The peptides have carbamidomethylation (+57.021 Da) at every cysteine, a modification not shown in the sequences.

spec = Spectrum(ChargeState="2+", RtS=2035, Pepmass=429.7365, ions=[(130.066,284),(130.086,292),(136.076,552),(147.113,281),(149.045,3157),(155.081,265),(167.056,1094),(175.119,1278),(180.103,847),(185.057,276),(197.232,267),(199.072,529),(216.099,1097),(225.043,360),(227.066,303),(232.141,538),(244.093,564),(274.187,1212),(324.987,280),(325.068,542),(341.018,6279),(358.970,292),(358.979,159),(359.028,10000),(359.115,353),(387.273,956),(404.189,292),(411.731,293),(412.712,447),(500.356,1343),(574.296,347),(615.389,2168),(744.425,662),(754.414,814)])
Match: NEDLIVR (almost certain, 99%)
Modifications: none | Intensity explained: 25% | Bonds covered: 6 of 6 | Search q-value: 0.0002 | Measured neutral mass: 857.458 Da | Order not shown by the fragments: none
Identified fragments: 175.119 y1+, 216.099 a2+, 227.066 b2-NH3+, 244.093 b2+, 274.187 y2+, 387.273 y3+, 500.356 y4+, 615.389 y5+, 744.425 y6+

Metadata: Species listed for the study: Lathyrus oleraceus and Aspergillus oryzae RIB40. Sample conditions: material: aqueous extract of colonized pea; time: 7 days; medium: whole yellow pea (solid-state fermentation). The protein sample was treated with trypsin for digestion. The instrument was Orbitrap Exploris 480.